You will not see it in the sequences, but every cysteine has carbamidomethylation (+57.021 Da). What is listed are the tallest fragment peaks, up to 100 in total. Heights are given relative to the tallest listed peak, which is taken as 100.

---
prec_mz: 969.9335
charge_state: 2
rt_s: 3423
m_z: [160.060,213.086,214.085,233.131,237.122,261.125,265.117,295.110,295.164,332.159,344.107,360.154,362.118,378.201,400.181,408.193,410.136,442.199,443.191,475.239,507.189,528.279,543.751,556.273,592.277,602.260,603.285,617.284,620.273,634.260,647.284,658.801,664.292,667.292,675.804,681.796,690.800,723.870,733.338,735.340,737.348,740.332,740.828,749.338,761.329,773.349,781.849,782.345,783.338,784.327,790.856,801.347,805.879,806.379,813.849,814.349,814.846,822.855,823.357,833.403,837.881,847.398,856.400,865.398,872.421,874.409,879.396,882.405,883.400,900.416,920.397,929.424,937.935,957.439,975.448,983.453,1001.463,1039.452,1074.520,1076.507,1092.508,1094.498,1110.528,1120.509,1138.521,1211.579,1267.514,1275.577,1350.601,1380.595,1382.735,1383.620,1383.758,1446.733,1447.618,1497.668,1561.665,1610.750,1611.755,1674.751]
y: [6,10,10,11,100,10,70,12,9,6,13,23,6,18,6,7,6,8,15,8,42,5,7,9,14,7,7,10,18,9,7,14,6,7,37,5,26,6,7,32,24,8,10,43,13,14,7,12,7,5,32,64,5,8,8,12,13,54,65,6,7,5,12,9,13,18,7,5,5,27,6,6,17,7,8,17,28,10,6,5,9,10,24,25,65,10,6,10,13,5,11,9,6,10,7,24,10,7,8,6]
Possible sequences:
1. TYLNGDHVTHPDFM(ox)LY | 99%
Mods: oxidation on M14 | Molecular formula: C88H123N21O27S | Precursor mass error: -4.8 ppm | Bond coverage: 12 of 15 | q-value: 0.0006 | Taxon: Schistosoma japonicum | Measured neutral mass: 1937.852 Da | Termini: one end was not made by the enzyme | Order not fixed by the main ion series: T1-Y2, G5-D6, P11-D12
Marked peaks:
internal PD: 213.086
internal M(ox)L-CO: 233.131
a2: 237.122
internal M(ox)L: 261.125
b2: 265.117
internal FM(ox): 295.110
y2: 295.164
internal PDF: 360.154
b3: 378.201
internal LNGD: 400.181
internal FM(ox)L: 408.193
internal DFM(ox): 410.136
y3: 442.199
internal HVTH: 475.239
internal PDFM(ox): 507.189
internal PDFM(ox)L: 620.273
b6: 664.292
b12-NH3++: 667.292
b12++: 675.804
y6-CH4SO: 737.348
b13-H2O++: 740.332
b13-NH3++: 740.828
b13++: 749.338
a7: 773.349
b7-H2O: 783.338
b7-NH3: 784.327
b7: 801.347
y14-CH4SO++: 805.879
y14-CH4SO++ isotope: 806.379
b14-H2O++: 813.849
b14-NH3++: 814.349
b14-NH3++ isotope: 814.846
b14++: 822.855
b14++ isotope: 823.357
y14++: 837.881
a8: 872.421
y7-CH4SO: 874.409
b15++: 879.396
b8-H2O: 882.405
b8-H2O isotope: 883.400
b8: 900.416
y7-H2O: 920.397
parent-CH4SO++: 937.935
y8-CH4SO: 975.448
b9-H2O: 983.453
b9: 1001.463
y8: 1039.452
y9-CH4SO: 1074.520
a10: 1110.528
b10-H2O: 1120.509
b10: 1138.521
y10-CH4SO: 1211.579
y10: 1275.577
b12: 1350.601
y12-CH4SO: 1383.620
y12: 1447.618
b13: 1497.668
y13: 1561.665
y14-CH4SO: 1610.750
y14-CH4SO isotope: 1611.755
y14: 1674.751

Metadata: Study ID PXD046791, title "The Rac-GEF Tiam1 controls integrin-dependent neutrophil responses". Species sampled: Mus musculus. Recorded for this sample: material: neutrophils; treatment: fMLP; bait GST-Rac1-G15A; extract: GST-Rac1-G15A pull-down, high-pH reversed-phase fractions. The protease used was trypsin. Note that the data were acquired on Orbitrap Fusion Lumos with HCD fragmentation.